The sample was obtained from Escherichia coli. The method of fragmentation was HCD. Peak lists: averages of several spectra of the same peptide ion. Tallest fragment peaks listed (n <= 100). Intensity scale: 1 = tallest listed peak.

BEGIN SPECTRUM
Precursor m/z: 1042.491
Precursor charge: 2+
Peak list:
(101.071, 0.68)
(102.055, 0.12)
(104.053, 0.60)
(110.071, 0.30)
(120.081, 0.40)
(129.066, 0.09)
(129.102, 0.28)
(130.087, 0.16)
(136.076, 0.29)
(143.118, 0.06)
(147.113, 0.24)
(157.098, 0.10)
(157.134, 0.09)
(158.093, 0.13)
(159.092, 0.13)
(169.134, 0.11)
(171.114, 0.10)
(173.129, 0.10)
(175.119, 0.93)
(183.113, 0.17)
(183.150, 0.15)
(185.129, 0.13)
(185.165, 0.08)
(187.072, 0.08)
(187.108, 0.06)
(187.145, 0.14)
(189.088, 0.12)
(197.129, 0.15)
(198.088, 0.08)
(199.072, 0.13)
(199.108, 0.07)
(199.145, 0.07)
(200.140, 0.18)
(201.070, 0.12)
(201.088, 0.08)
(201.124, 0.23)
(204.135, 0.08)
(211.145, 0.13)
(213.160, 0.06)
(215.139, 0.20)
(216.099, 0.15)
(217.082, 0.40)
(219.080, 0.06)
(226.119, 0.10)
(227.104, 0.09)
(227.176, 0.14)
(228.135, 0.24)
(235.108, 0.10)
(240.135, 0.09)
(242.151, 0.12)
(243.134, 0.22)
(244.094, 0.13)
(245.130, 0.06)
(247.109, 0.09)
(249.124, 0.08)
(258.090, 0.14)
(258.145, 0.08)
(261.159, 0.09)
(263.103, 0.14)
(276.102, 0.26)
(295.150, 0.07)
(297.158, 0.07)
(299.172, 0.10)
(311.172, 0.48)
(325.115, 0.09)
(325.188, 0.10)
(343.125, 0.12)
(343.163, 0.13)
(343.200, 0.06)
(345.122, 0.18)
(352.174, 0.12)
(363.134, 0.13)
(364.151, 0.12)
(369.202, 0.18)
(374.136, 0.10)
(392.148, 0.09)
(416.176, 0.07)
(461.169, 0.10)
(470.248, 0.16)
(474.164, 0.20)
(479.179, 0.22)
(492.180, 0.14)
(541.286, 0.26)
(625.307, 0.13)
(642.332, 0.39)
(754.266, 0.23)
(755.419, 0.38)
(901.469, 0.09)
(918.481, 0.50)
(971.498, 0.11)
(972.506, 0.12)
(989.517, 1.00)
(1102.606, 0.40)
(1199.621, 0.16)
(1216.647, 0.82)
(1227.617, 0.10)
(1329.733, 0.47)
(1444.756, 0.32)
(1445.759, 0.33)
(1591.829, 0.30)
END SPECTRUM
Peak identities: 102.055 E immonium, 104.053 M immonium, 110.071 H immonium, 120.081 F immonium, 136.076 Y immonium, 157.134 internal IA-28, 158.093 y1-17, 175.119 y1, 185.129 internal IA, 187.145 internal LT-28, 189.088 internal SE-28, 197.129 internal LT-18, 199.072 internal SE-18, 201.070 internal MS-18, 215.139 internal LT, 217.082 internal SE, 219.080 internal MS, 235.108 internal AY, 258.090 b3-18, 263.103 internal FD, 276.102 b3, 295.150 y2-17, 345.122 b4-18, 352.174 y3-17, 363.134 b4, 364.151 internal SEF, 369.202 y3, 374.136 internal EFD-18, 392.148 internal EFD, 470.248 y4, 474.164 b5-18, 479.179 internal SEFD, 492.180 b5, 541.286 y5, 625.307 y6-17, 642.332 y6, 754.266 b7, 755.419 y7, 918.481 y8, 971.498 y9-18, 972.506 y9-18 M+1, 989.517 y9, 1102.606 y10, 1199.621 y11-18
Putative peptide: SGMSEFDIN[+0.9840]IAYLTATGHR (0.99)
Theoretical neutral mass: 2082.9681 Da
Share of listed intensity explained: 53%
Backbone bonds with an ion: 13 of 18
From protein: Xaa-Pro dipeptidase (pepQ, P21165)
Protein positions: 190-208
Organism: Escherichia coli